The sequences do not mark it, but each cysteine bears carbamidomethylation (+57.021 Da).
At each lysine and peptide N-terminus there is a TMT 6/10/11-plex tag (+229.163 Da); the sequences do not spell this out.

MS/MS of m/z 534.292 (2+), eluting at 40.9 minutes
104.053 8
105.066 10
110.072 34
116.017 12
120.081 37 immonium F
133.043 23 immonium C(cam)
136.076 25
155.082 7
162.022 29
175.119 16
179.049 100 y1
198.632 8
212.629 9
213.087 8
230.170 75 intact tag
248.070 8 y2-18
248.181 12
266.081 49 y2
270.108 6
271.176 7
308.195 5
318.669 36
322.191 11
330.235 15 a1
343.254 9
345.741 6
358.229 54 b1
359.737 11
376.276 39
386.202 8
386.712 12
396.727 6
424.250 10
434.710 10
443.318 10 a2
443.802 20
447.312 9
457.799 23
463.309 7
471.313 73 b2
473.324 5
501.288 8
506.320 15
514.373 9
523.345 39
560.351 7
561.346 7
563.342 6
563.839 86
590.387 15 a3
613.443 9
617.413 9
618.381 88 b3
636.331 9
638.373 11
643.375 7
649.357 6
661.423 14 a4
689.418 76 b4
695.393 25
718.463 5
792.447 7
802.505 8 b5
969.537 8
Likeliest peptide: QLFALSC - firm
PTMs: only the fixed ones
Monoisotopic mass: 1066.5684 Da
Share of listed intensity explained: 48%
Backbone bonds with an ion: 6 of 6
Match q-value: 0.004
Peptide ends: one end was not made by the enzyme
Order not shown by the fragments: none

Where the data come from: The sample analysed here came from Homo sapiens. The sample: run type: fraction series; material: synovial tissue; mixed groups: rheumatoid arthritis pools and osteoarthritis pools; extract: high pH reversed-phase peptide fraction. Enzyme used for proteolysis: trypsin. Instrument: Q Exactive; fragmentation: HCD.